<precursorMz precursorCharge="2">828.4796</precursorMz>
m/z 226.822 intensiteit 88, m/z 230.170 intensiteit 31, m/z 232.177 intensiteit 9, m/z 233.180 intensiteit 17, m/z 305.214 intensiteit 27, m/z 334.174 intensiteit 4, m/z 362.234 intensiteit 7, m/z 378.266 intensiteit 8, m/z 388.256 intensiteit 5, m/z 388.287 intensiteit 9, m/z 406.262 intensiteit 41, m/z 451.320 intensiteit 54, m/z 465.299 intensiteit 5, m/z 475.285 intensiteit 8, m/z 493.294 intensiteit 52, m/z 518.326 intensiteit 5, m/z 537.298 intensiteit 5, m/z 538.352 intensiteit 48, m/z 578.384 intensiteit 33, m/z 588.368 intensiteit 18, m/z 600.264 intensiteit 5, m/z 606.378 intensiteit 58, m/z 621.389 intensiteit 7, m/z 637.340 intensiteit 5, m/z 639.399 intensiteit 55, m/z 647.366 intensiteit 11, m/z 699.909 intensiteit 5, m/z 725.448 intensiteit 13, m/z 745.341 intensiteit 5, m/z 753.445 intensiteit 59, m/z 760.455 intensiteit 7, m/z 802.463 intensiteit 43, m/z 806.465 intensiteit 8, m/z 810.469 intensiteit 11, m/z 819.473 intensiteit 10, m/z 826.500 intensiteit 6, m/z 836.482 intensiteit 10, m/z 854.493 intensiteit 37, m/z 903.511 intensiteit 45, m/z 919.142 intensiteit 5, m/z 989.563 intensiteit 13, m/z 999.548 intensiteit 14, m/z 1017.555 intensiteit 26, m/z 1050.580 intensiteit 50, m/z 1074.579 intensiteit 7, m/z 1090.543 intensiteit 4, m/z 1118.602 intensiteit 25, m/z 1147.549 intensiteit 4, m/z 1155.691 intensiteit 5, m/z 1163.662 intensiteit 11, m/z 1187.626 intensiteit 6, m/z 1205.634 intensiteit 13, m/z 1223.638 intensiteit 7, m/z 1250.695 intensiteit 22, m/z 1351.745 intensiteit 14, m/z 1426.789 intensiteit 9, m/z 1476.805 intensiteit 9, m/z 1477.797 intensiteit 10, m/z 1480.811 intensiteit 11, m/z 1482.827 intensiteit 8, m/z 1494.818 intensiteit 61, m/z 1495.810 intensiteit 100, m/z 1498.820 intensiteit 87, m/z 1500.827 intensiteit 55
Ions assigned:
* 451.320 = y1 +K[TMTpro]
* 538.352 = y2 +S
* 639.399 = y3 +T
* 802.463 = y4 +Y
* 903.511 = y5 +T
* 1050.580 = y6 +F
* 1163.662 = y7 +I
* 1250.695 = y8 +S
* 406.262 = b1 +[TMTpro]-T
* 493.294 = b2 +S
* 606.378 = b3 +I
* 753.445 = b4 +F
* 854.493 = b5 +T
* 1017.555 = b6 +Y
* 1118.602 = b7 +T
* 1205.634 = b8 +S
* 621.389 = y3-18
* 475.285 = b2-18
* 588.368 = b3-18
* 836.482 = b5-18
* 999.548 = b6-18
* 1187.626 = b8-18
* 378.266 = a1
* 465.299 = a2
* 578.384 = a3
* 725.448 = a4
* 826.500 = a5
* 989.563 = a6
* 819.473 = parent-18^2
* 305.214 = tag ion
Peptide: [TMTpro]-TSIFTYTSK[TMTpro]
ID confidence: confident
Mods: a TMTpro tag on the N-terminus and a TMTpro tag on K9; Monoisotopic mass: 1654.9427 Da; Error: +1.2 ppm; Matched intensity: 56%; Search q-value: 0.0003; Taxon: Bdellovibrio bacteriovorus; Neutral mass: 1654.945 Da; Order not shown by the fragments: none

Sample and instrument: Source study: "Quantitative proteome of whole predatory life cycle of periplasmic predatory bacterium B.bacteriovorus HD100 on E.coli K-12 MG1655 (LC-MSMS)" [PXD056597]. The sample is from Bdellovibrio bacteriovorus HD100. Protease for the digest: trypsin. Instrument used: Orbitrap Fusion Lumos.